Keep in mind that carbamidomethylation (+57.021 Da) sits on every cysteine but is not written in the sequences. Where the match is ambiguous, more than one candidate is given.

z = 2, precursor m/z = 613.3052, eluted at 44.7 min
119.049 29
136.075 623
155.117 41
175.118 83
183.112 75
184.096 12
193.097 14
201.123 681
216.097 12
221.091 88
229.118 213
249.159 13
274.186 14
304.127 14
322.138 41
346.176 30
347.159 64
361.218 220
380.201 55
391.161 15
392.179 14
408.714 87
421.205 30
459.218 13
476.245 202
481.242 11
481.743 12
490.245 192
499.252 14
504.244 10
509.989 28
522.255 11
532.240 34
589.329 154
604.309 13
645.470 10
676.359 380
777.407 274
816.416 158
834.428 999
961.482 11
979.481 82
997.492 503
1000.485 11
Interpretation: N[+0.9840]LYGTSIDSVR
Confidence: high
Modified residues: deamidation on N1
Elemental formula: C52H84N14O20
Precursor mass error: -2.3 ppm
Cleavages seen: 9 of 10
Observed mass: 1224.596 Da
Peak identities:
834.428 → y8
201.123 → a2
136.075 → Y immonium
997.492 → y9
676.359 → y6
777.407 → y7
361.218 → y3
229.118 → b2
476.245 → y4
490.245 → y9-H2O^2
816.416 → y8-H2O
589.329 → y5
221.091 → int YG
408.714 → y8-H2O^2
175.118 → y1
979.481 → y9-H2O
380.201 → y7-H2O^2
322.138 → int YGT
532.240 → b5-H2O
274.186 → y2
304.127 → int YGT-H2O
193.097 → int YG-CO
499.252 → y9^2
392.179 → b3
459.218 → y4-NH3

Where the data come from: In terms of species, the sample is from Homo sapiens. Digest: trypsin. Fragmentation = HCD.